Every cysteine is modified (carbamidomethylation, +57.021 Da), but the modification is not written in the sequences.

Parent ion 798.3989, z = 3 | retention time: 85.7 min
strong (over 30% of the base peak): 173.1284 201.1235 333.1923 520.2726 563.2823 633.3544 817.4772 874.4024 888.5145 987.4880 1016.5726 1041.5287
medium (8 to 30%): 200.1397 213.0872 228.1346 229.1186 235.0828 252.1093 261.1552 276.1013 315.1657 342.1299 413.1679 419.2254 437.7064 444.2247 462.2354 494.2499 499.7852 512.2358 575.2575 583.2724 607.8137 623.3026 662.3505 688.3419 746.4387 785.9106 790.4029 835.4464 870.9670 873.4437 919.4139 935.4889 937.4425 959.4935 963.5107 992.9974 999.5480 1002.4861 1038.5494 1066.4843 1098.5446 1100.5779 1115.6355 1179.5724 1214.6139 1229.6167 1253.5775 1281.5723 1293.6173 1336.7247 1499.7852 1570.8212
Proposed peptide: NHPPEIADILNLEM[+15.9949]QVTEWK
ID confidence: 99%
Modified residues: oxidation on M14
Formula: C106H165N27O34S
Calculated mass: 2392.1733 Da
Error: +0.7 ppm
Cleavages seen: 14 of 19
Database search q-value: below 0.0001
Protein match: asparagine--tRNA ligase (EHI_126920, C4LWW8)
Measured neutral mass: 2392.175 Da
Order not shown by the fragments: N1-H2, P3-E5, A7-D8, W19-K20
Explained peaks: 235.08 = b2-NH3 | 252.11 = b2 | 333.19 = y2 | 437.71 = b8²⁺ | 444.22 = y3-H2O | 462.24 = y3 | 494.25 = b9²⁺ | 563.28 = y4 | 575.26 = b5 | 607.81 = b11²⁺ | 623.30 = PPEIAD internal | 662.35 = y5 | 688.34 = b6 | 790.40 = y6 | 873.44 = y7-CH4SO | 874.40 = b8 | 937.44 = y7 | 959.49 = a9 | 987.49 = b9 | 1002.49 = y8-CH4SO | 1066.48 = y8 | 1100.58 = b10 | 1179.57 = y9 | 1214.61 = b11 | 1229.62 = y10-CH4SO | 1293.62 = y10 | 1570.82 = y13-CH4SO

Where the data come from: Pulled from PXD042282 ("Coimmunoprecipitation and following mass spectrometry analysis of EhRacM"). The sample comes from Entamoeba histolytica HM-1:IMSS. Experimental condition: strain: HM-1:IMSS; material: trophozoites; genotype: HA-EhRacM overexpression; treatment: DSP crosslinking; medium: BIS medium; extract: anti-HA co-immunoprecipitation eluate. Cleavage enzyme: trypsin. The data come from Orbitrap Fusion Lumos.